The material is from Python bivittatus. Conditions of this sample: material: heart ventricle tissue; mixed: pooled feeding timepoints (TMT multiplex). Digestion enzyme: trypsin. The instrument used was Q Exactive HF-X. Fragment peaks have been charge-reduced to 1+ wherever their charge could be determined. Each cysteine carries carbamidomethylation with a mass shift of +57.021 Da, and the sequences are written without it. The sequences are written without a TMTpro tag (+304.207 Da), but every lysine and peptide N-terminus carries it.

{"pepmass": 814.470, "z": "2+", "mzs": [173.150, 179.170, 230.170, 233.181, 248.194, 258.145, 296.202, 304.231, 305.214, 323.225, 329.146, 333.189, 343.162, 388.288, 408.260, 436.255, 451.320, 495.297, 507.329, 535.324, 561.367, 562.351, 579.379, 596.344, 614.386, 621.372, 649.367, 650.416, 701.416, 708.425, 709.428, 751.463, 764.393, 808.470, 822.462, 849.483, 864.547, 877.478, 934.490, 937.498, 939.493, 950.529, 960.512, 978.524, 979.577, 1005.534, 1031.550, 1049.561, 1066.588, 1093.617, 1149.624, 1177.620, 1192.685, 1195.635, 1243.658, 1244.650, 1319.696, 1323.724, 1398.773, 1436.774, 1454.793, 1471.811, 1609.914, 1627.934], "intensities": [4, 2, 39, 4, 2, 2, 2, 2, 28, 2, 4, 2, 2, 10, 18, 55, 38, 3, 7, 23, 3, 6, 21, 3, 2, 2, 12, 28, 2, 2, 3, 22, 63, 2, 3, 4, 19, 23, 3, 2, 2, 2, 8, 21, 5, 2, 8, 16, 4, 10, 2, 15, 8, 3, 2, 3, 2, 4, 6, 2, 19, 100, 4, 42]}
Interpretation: MVNDLTAQK
Estimated confidence: 99%
Elemental formula: C58[13C]14H124N14[15N]4O21S; Share of listed intensity explained: 68%; Source protein: Myosin heavy chain, cardiac muscle isoform isoform X3 (LOC103050634, A0A9F2QWV4); Location: 1359-1367; Precursor neutral mass: 1626.925 Da
Ion assignments: 451.320 y1, 579.379 y2, 650.416 y3, 751.463 y4, 864.547 y5, 979.577 y6, 1093.617 y7, 1192.685 y8, 436.255 b1, 535.324 b2, 649.367 b3, 764.393 b4, 877.478 b5, 978.524 b6, 1049.561 b7, 1177.620 b8, 561.367 y2-H2O, 562.351 y2-NH3, 960.512 b6-H2O, 1031.550 b7-H2O, 408.260 a1, 507.329 a2, 621.372 a3, 849.483 a5, 950.529 a6, 1149.624 a8, 1627.934 precursor, 329.146 int(VND), 343.162 int(NDL), 305.214 tag ion